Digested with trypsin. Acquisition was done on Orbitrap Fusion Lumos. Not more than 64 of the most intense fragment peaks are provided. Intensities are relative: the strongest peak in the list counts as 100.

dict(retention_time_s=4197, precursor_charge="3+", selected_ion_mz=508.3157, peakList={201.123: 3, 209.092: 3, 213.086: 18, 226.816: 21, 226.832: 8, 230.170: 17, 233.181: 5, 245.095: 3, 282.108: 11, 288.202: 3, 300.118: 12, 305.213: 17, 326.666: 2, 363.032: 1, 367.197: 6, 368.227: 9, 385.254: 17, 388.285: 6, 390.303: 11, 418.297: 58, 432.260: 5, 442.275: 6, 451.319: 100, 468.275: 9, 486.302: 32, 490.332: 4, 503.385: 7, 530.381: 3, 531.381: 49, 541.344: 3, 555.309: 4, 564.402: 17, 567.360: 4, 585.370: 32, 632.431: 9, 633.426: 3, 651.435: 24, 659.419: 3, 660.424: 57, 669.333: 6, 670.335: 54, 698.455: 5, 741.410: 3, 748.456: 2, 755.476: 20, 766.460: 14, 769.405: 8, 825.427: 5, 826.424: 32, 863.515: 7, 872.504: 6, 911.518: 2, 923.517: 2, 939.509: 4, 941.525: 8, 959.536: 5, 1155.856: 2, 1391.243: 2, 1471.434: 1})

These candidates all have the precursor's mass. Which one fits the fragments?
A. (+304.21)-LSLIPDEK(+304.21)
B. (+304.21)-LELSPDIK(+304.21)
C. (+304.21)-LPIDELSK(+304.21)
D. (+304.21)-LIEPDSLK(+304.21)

D = (+304.21)-LIEPDSLK(+304.21). A count of matched b and y ions gives 2 for A, 7 for B, 4 for C and 11 for D.

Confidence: 0.90
Next best: (+304.21)-IIEPDSLK(+304.21) (0.05)
Interpreted peaks (top candidate):
ion	m/z
internal SL	201.123
internal PD	213.086
internal PDS-H2O	282.108
internal PDS	300.118
intact tag	305.213
a1	390.303
b1	418.297
y5^2	432.260
y1	451.319
a2	503.385
b2	531.381
y2	564.402
a3	632.431
y3-H2O	633.426
y3	651.435
b3	660.424
y4-H2O	748.456
y4	766.460
y5	863.515
b5	872.504
b6-H2O	941.525
b6	959.536
Likely co-fragmented peptide: (+304.21)-YSDVGLVTPLR, charge 3, m/z 508.63; its peaks: y2 288.202, y3 385.254, y4 486.302, b2 555.309, y5 585.370, b3 670.335, y6 698.455, y7 755.476, b4 769.405, b5 826.424, b6 939.509